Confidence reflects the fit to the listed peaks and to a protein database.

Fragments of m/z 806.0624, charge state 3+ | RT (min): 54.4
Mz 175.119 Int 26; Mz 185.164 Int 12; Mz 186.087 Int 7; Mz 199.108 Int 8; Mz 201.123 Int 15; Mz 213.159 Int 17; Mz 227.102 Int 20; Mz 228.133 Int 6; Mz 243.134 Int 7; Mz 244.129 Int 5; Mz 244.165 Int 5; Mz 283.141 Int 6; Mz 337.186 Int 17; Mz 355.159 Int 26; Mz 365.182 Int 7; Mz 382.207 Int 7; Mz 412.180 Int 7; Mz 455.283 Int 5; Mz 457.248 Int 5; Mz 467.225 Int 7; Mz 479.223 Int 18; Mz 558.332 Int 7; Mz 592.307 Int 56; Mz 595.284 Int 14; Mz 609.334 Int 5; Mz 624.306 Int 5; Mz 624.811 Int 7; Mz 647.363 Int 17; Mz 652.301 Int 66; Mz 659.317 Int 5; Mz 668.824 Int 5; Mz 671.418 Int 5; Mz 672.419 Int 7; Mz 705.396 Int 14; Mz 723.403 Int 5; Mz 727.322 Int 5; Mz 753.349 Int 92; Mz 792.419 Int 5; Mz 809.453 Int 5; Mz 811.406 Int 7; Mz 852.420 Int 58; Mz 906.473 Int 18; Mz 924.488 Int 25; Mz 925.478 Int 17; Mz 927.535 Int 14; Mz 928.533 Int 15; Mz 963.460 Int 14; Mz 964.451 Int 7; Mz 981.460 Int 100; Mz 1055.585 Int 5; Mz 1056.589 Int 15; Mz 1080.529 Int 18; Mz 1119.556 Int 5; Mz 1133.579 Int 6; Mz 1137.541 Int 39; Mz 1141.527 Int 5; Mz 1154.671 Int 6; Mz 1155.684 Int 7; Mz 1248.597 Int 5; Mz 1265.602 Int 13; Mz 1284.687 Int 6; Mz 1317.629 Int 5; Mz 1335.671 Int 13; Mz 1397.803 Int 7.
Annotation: y1 (175.119) | b2 (186.087) | internal PE-CO (199.108) | internal LS (201.123) | internal PE (227.102) | internal NL (228.133) | b3 (283.141) | internal PEQ (355.159) | b4-NH3 (365.182) | b4 (382.207) | internal PEQG (412.180) | y3 (467.225) | b5-NH3 (479.223) | b6-NH3 (592.307) | y4 (595.284) | b6 (609.334) | y11-H2O 2+ (624.306) | y11-H2O 2+ isotope (624.811) | y5 (652.301) | b7-NH3 (705.396) | y6 (753.349) | b8-NH3 (792.419) | b8 (809.453) | y7 (852.420) | b9-H2O (906.473) | b9 (924.488) | y8-H2O (963.460) | y8-NH3 (964.451) | y8 (981.460) | y9 (1080.529) | y10-H2O (1119.556) | y10 (1137.541) | y11-NH3 (1248.597) | y11 (1265.602) | b13-H2O (1317.629) | b13 (1335.671)
Proposed peptides:
1. QGPVNLLSDPEQGVEVTGQYER selected as M+1	probable, 85%
Mods: none; Chemical formula: C103H163N29O38; Monoisotopic mass: 2414.1714 Da; Backbone bonds with an ion: 16 of 21; Source protein: Inter-alpha-trypsin inhibitor heavy chain H4 (ITIH4, Q14624); Residues: 754-775; Organism: Homo sapiens; Order not fixed by the main ion series: Q1-G2, N5-L6, L7-S8, P10-E11, Y20-E21

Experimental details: Taxonomy: Homo sapiens. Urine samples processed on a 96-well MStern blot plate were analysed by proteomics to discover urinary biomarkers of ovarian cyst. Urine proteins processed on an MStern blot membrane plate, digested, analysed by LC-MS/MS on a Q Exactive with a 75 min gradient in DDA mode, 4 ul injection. The sample: material: urine; method: MStern blot, Q Exactive, 75 min gradient, DDA. Digestion of the proteins employed trypsin. Tandem mass spectra were obtained by HCD.